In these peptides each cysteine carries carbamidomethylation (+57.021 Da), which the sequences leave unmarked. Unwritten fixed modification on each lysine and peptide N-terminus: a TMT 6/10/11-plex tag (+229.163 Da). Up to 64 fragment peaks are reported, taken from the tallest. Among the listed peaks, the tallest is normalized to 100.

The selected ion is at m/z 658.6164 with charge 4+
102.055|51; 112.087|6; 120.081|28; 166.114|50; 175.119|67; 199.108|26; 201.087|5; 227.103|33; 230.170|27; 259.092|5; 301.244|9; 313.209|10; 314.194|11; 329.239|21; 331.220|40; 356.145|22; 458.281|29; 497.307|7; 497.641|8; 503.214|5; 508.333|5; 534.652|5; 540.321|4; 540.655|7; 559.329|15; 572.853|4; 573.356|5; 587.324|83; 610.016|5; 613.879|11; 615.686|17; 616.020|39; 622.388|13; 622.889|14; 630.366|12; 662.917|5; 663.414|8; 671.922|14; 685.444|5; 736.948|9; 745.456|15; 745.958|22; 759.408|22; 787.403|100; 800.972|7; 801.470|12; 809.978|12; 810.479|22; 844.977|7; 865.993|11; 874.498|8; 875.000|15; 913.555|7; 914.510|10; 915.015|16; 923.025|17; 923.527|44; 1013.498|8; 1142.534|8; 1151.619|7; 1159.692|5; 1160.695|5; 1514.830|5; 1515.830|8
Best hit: VEEAEPEEFVVEKVLDRR (0.99)
Mods: only the fixed ones | Elemental formula: C111[13C]8H193N27[15N]2O37 | Monoisotopic mass: 2630.4321 Da | Precursor error: +1.7 ppm | Share of listed intensity explained: 87% | Bonds covered: 14 of 17 | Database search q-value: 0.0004 | Neutral mass: 2630.436 Da | Residues the ladder does not order: A4-E5, K13-V14, L15-D16
Fragment ions:
y(1): 175.119
y(2): 331.220
y(2)^2+: 166.114
y(4): 559.329
y(6)^2+: 508.333
y(7)^2+: 572.853
y(8)^2+: 622.388
y(9)^2+: 671.922
y(10)^2+: 745.456
y(10)^3+: 497.307
y(11)^2+: 809.978
y(11)^3+: 540.321
y(12)^2+: 874.498
y(13)^2+: 923.025
y(13)^3+: 615.686
b(1): 329.239
b(2): 458.281
b(3): 587.324
b(5): 787.403
b(7): 1013.498
b(8): 1142.534
y(2)-H2O: 313.209
y(2)-NH3: 314.194
y(8)-NH3^2+: 613.879
y(9)-H2O^2+: 662.917
y(9)-NH3^2+: 663.414
y(10)-NH3^2+: 736.948
y(11)-H2O^2+: 800.972
y(11)-NH3^2+: 801.470
y(12)-NH3^2+: 865.993
y(13)-NH3^2+: 914.510
a(1): 301.244
a(5): 759.408
internal EP-CO: 199.108
internal EA: 201.087
internal EP: 227.103
internal EE: 259.092
internal EPE: 356.145
internal PEEF: 503.214
internal VVEK: 685.444
Imm-E: 102.055
Imm-R-NH3: 112.087
Imm-F: 120.081
cleaved tag: 230.170
y(10)^3+ iso1: 497.641
y(11)^3+ iso1: 540.655
y(7)^2+ iso1: 573.356
y(8)^2+ iso1: 622.889
y(10)^2+ iso1: 745.958
y(11)^2+ iso1: 810.479
y(12)^2+ iso1: 875.000
y(13)-NH3^2+ iso1: 915.015

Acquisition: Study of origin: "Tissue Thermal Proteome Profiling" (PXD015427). The sample comes from Rattus norvegicus. Digestion was done with trypsin. Spectra were recorded on Q Exactive using HCD fragmentation.